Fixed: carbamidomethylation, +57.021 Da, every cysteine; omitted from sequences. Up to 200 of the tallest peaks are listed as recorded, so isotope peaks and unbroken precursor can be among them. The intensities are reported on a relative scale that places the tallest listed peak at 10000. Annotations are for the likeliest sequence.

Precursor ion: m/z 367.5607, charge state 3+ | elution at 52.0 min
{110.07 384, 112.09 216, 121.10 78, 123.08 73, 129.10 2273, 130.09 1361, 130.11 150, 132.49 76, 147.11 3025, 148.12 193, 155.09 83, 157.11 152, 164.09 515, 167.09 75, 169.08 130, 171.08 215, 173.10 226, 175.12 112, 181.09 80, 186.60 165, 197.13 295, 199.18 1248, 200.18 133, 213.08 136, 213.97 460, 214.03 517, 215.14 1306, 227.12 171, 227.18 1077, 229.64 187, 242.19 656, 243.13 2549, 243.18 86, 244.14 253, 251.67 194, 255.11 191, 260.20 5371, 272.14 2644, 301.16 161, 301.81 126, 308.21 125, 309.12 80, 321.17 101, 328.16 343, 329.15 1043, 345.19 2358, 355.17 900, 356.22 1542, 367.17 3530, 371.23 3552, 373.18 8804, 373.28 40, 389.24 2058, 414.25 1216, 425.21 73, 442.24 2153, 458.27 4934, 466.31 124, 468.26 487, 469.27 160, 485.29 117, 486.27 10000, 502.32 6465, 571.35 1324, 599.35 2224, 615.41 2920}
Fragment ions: 129.10: y1-H2O; 130.09: y1-NH3; 130.11: y1-H2O isotope; 147.11: y1; 148.12: y1 isotope; 242.19: b2; 251.67: y4++; 260.20: y2; 356.22: internal-EIL; 373.28: y3; 469.27: b8-NH3++; 485.29: y8-H2O++; 486.27: internal-KDKN; 502.32: y4; 571.35: a5; 599.35: b5
Likeliest peptide: IKDKNEILK
P(correct): 0.70
Competing matches: IKDKNIELK (prob. 0.20)
Precursor neutral mass: 1099.660 Da

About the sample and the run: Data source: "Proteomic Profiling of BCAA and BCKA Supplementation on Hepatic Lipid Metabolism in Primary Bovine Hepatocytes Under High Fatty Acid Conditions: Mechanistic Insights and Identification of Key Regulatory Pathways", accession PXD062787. Source species: Bos taurus. Conditions of this sample: material: primary hepatocytes; treatment: BCAA supplementation (33% extra valine, leucine, isoleucine); medium: serum-free medium mimicking early postpartum plasma with 1 mM fatty acids; time: 72 h. The peptides come from proteins digested with trypsin. Acquisition instrument: Q Exactive.